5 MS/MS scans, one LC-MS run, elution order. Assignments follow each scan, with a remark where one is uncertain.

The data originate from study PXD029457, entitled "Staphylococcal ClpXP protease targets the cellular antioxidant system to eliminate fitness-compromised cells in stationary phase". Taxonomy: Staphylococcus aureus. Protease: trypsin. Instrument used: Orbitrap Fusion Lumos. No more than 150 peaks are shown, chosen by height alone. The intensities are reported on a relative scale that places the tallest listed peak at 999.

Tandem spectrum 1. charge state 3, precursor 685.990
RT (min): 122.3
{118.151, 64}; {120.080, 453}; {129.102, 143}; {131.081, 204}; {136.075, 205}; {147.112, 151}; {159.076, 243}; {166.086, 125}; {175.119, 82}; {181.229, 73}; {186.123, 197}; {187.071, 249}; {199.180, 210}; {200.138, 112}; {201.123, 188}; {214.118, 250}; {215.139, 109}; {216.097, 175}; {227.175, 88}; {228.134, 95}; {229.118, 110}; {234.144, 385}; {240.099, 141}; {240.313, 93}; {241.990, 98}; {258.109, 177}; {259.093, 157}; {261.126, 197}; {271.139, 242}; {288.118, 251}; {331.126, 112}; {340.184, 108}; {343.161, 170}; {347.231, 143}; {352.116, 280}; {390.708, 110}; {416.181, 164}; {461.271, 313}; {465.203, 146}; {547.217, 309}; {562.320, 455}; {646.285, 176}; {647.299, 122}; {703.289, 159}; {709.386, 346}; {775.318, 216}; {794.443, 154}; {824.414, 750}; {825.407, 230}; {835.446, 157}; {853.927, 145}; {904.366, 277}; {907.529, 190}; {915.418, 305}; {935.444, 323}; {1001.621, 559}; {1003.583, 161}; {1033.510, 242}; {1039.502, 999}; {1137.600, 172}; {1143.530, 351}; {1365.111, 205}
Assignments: 147.112 -> y1+ +K; 234.144 -> y2+ +S; 347.231 -> y3+ +I; 461.271 -> y4+ +N; 562.320 -> y5+ +T; 709.386 -> y6+ +F; 824.414 -> y7+ +D; 1039.502 -> y9+ +SQ; 159.076 -> b2+ +SA; 288.118 -> b3+ +E; 416.181 -> b4+ +Q; 547.217 -> b5+ +M; 646.285 -> b6+ +V; 904.366 -> b8+ +EE; 129.102 -> y1-H2O+; 935.444 -> y8-NH3+; 131.081 -> a2+; 200.138 -> internal NI-CO; 201.123 -> internal LS; 216.097 -> internal SQ; 228.134 -> internal NI; 229.118 -> internal VE; 240.099 -> internal EQ-H2O; 258.109 -> internal EQ; 259.093 -> internal EE; 331.126 -> internal SQD; 120.080 -> F immonium
Match: SAEQMVEELSQDFTNISK
ID confidence: 0.99
Intensity explained: 53%
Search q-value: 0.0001
Protein's organism: Staphylococcus aureus

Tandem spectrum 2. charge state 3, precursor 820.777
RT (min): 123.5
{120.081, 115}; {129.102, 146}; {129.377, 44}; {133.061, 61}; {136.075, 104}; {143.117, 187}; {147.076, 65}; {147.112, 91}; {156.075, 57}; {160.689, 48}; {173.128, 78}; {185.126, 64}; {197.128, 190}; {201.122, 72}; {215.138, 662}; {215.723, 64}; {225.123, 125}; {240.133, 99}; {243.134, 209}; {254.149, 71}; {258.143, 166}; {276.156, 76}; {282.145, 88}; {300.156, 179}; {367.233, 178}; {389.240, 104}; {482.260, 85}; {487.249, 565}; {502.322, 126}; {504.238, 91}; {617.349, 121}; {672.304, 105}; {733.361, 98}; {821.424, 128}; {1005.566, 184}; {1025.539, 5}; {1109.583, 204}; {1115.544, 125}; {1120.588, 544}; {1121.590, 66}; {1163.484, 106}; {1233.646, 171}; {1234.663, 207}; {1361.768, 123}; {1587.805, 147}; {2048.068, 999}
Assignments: 147.112 -> y1+ +K; 276.156 -> y2+ +E; 389.240 -> y3+ +L; 502.322 -> y4+ +L; 617.349 -> y5+ +D; 1005.566 -> y8+ +FAK[+42.0106]; 1120.588 -> y9+ +D; 1361.768 -> y11+ +KI; 2048.068 -> y17+; 1109.583 -> y19++ +GI; 243.134 -> b2+ +EI; 300.156 -> b3+ +G; 129.102 -> y1-H2O+; 258.143 -> y2-H2O+; 1587.805 -> y13-H2O+; 225.123 -> b2-H2O+; 282.145 -> b3-H2O+; 482.260 -> b5-H2O+; 215.138 -> a2+; 173.128 -> internal IS-CO; 201.122 -> internal IS; 120.081 -> F immonium; 143.117 -> K(ac) immonium; 1121.590 -> y9+ iso1
Match: EIGISLLEEDKIDFAK[+42.0106]DLLEK
ID confidence: 0.85
Intensity explained: 65%
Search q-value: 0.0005

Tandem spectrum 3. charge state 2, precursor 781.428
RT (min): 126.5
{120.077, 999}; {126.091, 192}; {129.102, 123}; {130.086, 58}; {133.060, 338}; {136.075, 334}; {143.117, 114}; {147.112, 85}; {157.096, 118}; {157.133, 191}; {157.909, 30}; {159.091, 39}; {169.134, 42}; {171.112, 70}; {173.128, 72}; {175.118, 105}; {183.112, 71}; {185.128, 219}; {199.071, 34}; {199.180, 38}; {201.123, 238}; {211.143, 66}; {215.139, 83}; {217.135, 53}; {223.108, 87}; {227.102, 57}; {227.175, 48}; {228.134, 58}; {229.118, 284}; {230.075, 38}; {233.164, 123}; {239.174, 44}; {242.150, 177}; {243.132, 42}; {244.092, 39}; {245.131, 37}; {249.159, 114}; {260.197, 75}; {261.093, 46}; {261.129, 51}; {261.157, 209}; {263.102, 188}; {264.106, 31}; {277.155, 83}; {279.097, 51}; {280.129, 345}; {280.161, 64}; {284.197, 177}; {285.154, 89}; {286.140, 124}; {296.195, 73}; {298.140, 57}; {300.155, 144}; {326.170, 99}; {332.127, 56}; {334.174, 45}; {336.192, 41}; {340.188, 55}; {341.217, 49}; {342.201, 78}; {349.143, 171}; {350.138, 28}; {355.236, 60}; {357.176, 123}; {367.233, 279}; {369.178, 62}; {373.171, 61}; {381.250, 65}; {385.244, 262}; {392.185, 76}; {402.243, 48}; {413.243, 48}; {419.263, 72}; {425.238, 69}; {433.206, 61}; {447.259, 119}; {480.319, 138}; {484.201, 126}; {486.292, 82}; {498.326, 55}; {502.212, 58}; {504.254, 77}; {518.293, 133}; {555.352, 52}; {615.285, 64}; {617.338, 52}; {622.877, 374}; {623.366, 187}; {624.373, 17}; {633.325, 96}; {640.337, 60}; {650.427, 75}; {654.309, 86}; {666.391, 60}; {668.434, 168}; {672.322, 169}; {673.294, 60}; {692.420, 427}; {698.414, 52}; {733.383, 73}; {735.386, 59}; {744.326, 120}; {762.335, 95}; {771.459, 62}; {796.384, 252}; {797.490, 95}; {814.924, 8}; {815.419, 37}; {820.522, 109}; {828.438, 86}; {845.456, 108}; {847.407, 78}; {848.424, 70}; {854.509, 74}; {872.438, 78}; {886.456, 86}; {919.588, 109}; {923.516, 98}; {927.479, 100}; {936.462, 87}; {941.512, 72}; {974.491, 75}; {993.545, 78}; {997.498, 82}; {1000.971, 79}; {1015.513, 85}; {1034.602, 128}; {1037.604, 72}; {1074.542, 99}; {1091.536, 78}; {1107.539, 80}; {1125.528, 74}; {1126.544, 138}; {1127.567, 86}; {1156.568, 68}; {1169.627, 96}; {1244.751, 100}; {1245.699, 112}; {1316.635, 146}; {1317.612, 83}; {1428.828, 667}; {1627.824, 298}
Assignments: 133.060 -> y1+ +N; 280.129 -> y2+ +F; 185.128 -> b2+ +AI; 284.197 -> b3+ +V; 385.244 -> b4+ +T; 498.326 -> b5+ +L; 668.434 -> b6+ +K[+42.0106]; 797.490 -> b7+ +E; 854.509 -> b8+ +G; 941.512 -> b9+ +S; 1169.627 -> b11+ +ID; 263.102 -> y2-NH3+; 367.233 -> b4-H2O+; 480.319 -> b5-H2O+; 650.427 -> b6-H2O+; 923.516 -> b9-H2O+; 1037.604 -> b10-NH3+; 157.133 -> a2+; 342.201 -> internal IDL; 357.176 -> internal K[+42.0106]EG; 373.171 -> internal GSID; 126.091 -> K(ac)-NH3 immonium; 143.117 -> K(ac) immonium; 264.106 -> y2-NH3+ iso1
Match: AIVTLK[+42.0106]EGSIDLFN
ID confidence: 0.90
Intensity explained: 22%
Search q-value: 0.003
Protein's organism: Staphylococcus aureus

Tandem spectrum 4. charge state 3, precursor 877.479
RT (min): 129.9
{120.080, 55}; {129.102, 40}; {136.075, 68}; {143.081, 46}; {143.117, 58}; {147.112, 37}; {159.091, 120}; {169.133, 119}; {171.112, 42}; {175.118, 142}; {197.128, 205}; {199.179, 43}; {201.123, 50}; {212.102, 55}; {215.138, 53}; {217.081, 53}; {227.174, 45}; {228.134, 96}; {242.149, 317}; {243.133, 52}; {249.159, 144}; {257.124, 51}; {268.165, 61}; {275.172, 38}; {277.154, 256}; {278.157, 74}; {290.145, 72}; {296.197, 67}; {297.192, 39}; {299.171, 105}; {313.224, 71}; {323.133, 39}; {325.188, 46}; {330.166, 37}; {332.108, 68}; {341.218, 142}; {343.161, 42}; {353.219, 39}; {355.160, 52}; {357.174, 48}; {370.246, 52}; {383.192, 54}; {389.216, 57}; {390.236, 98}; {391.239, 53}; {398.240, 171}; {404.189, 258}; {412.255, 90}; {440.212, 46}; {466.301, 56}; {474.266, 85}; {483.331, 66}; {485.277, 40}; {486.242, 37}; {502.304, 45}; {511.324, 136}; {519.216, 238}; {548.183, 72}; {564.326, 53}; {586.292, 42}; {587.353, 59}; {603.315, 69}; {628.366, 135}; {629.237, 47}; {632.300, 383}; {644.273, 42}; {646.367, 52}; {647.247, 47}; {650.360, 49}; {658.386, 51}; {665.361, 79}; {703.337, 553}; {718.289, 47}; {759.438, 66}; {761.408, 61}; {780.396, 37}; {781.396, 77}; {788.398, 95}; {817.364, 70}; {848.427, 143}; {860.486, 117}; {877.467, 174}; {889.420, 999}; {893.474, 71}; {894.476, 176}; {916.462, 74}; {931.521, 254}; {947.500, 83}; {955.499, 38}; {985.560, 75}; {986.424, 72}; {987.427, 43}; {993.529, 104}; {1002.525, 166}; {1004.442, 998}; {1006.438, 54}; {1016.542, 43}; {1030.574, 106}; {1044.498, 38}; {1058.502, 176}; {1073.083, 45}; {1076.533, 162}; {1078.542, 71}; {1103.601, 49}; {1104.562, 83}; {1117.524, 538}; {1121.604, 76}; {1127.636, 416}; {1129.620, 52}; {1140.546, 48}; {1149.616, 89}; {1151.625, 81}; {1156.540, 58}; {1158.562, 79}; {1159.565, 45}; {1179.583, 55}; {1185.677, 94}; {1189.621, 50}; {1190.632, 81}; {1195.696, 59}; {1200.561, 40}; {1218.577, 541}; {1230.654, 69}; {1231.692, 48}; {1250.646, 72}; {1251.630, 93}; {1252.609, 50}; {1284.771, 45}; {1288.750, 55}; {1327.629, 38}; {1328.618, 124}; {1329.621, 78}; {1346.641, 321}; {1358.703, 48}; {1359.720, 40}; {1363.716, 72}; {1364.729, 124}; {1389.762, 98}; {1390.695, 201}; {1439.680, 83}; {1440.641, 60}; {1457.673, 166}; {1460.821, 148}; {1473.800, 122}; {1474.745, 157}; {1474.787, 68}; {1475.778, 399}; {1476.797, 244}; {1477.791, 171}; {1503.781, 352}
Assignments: 147.112 -> y1+ +K; 275.172 -> y3+ +GA; 474.266 -> y6+ +GAA; 587.353 -> y7+ +I; 658.386 -> y8+ +A; 759.438 -> y9+ +T; 860.486 -> y10+ +T; 931.521 -> y11+ +A; 1030.574 -> y12+ +V; 1127.636 -> y13+ +P; 564.326 -> y13++; 1230.654 -> y26++; 171.112 -> b2+ +GL; 1179.583 -> b11+; 1390.695 -> b14+ +PGG; 1503.781 -> b15+ +I; 129.102 -> y1-H2O+; 201.123 -> y2-NH3+; 603.315 -> b6-H2O+; 143.117 -> a2+; 1475.778 -> a15+
Match: GLDSLLSIVQMPGGIPVATTAIGAAGAK with a sodium ion in place of a proton (+21.982 Da); the site is not settled
ID confidence: 0.20
Other contenders: GIDSLLSIVQMPGGIPVATTAIGAAGAK + a sodium ion in place of a proton (+21.982 Da) (site open) (confidence 0.20)
Leucine and isoleucine cannot be told apart here.

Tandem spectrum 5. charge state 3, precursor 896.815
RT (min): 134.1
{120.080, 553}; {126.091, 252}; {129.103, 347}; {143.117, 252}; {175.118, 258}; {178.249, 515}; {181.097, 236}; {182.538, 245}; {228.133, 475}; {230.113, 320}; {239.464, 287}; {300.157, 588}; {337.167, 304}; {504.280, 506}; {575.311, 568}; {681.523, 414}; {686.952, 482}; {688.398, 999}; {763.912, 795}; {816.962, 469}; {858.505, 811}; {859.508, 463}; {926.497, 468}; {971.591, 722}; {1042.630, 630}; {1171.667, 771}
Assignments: 175.118 -> y1+ +R; 504.280 -> y4+ +ETV; 575.311 -> y5+ +A; 688.398 -> y6+ +I; 858.505 -> y7+ +K[+42.0106]; 971.591 -> y8+ +L; 1042.630 -> y9+ +A; 1171.667 -> y10+ +E; 300.157 -> b3+ +EGI; 228.133 -> internal VQ; 120.080 -> F immonium; 126.091 -> K(ac)-NH3 immonium; 143.117 -> K(ac) immonium; 859.508 -> y7+ iso1
Match: EGIVQVVFNPAFSEEALK[+42.0106]IAETVR
ID confidence: 0.40